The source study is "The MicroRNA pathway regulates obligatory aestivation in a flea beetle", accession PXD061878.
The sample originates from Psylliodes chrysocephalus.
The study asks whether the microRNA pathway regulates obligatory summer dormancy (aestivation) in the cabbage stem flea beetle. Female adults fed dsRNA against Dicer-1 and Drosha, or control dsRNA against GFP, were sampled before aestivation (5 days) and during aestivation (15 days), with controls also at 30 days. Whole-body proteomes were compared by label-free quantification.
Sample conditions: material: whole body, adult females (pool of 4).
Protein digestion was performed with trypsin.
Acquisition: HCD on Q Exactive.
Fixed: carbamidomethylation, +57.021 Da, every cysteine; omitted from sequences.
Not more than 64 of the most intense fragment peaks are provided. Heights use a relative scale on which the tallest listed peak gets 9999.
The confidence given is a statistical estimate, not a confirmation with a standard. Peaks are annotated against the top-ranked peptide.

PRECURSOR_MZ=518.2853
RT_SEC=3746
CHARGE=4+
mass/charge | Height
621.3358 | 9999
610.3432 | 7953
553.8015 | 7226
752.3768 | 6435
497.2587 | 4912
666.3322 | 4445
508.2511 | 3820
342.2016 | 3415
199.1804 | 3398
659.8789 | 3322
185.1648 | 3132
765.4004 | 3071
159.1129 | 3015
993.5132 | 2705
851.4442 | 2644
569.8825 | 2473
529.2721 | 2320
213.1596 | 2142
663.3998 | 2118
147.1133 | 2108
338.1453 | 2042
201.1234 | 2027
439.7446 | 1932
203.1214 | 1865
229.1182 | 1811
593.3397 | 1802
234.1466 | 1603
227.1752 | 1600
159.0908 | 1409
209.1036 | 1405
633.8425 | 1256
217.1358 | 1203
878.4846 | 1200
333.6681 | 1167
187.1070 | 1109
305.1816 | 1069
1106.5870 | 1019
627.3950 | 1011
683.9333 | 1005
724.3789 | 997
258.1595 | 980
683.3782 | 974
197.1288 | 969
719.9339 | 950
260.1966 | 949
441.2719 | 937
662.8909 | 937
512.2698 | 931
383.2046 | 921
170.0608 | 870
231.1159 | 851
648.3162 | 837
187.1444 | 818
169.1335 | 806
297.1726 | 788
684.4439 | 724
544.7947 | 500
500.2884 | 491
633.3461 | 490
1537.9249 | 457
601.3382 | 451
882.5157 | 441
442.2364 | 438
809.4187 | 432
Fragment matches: 147.11 y1 +K; 234.15 y2 +S; 305.18 y3 +A; 442.24 y4 +H; 529.27 y5 +S; 666.33 y6 +H; 333.67 y6 2+; 765.40 y7 +V; 383.20 y7 2+; 878.48 y8 +I; 439.74 y8 2+; 993.51 y9 +D; 497.26 y9 2+; 1106.59 y10 +L; 553.80 y10 2+; 610.34 y11 2+ +L; 659.88 y12 2+ +V; 209.10 b2 +AH; 338.15 b3 +E; 508.25 b5 +LG; 621.34 b6 +L; 752.38 b7 +M; 851.44 b8 +V; 648.32 y6-H2O; 544.79 y10-H2O 2+; 601.34 y11-H2O 2+; 593.34 a6; 724.38 a7; 185.16 VL-CO internal; 199.18 LL-CO internal; 201.12 LD-CO internal; 203.12 MV-CO internal; 213.16 VL internal; 227.18 LL internal; 229.12 LD internal; 231.12 MV internal; 342.20 LLD internal; 441.27 VLLD internal
Possible sequences:
1. AHELGLMVLLDIVHSHASK (99%)
Modifications: none; Molecular formula: C92H152N26O26S; Precursor mass error: +1.4 ppm; Matched intensity: 78%; Bond coverage: 16 of 18; Protein: 1,4-alpha-glucan branching enzyme (PSYICH_LOCUS12677, A0A9P0GJT3); Precursor neutral mass: 2069.112 Da